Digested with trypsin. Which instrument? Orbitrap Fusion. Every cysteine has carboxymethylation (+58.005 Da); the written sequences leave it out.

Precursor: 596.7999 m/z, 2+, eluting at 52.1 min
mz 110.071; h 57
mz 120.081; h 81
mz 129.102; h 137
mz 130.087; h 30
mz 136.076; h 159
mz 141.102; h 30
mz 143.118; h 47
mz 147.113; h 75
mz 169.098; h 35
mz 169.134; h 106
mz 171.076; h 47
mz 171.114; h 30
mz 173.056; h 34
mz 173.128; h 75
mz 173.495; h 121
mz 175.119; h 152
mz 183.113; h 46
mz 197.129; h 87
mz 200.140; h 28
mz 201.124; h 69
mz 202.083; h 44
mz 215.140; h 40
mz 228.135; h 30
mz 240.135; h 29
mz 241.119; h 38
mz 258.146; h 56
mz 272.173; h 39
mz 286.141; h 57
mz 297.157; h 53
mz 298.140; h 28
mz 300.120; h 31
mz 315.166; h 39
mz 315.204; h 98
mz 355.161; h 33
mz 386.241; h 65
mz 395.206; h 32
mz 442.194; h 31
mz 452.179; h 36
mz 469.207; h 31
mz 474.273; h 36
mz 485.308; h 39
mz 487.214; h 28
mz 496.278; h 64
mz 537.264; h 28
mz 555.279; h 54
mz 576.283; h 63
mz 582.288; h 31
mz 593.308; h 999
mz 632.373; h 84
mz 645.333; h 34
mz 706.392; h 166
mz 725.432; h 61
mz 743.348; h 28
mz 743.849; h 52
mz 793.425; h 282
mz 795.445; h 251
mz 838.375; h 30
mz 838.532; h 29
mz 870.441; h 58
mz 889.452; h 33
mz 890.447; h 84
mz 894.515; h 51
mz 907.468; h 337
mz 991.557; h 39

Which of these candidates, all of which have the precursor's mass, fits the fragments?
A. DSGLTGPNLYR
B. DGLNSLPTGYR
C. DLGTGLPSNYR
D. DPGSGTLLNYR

Final answer: B, DGLNSLPTGYR. b and y ions with a match: 1 for A, 10 for B, 3 for C and 1 for D.

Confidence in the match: 0.99
Fragment annotation: y1 (175.119) | y3 (395.206) | y5 (593.308) | y5^2 (297.157) | y6 (706.392) | y7 (793.425) | y8 (907.468) | b2 (173.056) | b3 (286.141) | b5 (487.214) | y5-NH3 (576.283) | y8-H2O (889.452) | y8-NH3 (890.447) | b5-H2O (469.207) | b6-H2O (582.288) | a3 (258.146) | internal-GL-CO (143.118) | internal-GL (171.114) | internal-SL-CO (173.128) | internal-SL-H2O (183.113) | internal-LN-CO (200.140) | internal-SL (201.124) | internal-NS (202.083) | internal-LN (228.135) | internal-LNS (315.166) | imm Y (136.076)